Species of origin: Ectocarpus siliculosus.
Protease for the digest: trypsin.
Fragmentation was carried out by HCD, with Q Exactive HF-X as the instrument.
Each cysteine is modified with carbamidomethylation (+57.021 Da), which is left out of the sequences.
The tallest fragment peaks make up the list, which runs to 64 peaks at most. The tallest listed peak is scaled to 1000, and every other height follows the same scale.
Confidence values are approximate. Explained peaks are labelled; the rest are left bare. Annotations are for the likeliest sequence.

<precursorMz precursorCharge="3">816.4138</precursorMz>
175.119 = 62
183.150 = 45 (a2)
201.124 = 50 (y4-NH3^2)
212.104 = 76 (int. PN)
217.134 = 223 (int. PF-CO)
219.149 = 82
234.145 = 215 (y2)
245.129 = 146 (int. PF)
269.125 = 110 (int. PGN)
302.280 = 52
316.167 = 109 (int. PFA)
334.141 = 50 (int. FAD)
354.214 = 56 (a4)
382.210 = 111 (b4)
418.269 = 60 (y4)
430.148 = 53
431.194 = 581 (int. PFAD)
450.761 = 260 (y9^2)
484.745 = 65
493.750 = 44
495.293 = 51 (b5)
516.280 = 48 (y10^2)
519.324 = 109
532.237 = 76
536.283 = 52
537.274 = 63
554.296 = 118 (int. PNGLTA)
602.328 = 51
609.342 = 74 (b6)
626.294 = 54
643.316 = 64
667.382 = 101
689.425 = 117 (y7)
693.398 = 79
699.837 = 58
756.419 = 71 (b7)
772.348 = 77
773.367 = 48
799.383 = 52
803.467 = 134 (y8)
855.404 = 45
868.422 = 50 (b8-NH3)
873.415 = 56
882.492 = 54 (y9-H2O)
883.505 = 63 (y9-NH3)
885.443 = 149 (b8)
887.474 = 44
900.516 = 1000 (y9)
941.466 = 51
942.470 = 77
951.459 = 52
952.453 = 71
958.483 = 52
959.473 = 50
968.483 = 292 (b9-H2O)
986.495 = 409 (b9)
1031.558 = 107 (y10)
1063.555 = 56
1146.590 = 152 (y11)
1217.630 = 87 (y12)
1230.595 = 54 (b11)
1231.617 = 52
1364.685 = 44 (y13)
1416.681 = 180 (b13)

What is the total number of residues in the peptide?
23 residues.

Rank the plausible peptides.
LPGNLNFETPFADMPNGLTAISK
Probability: 98%
Alternative assignments: none found

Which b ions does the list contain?
b4, b5, b6, b7, b8, b9, b11 and b13.

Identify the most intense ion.
The peak at m/z 900.516 belongs to y9, i.e. the last 9 residues (PNGLTAISK), charge 1+.

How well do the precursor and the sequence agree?
Theoretical m/z 816.4140; mass error -0.3 ppm.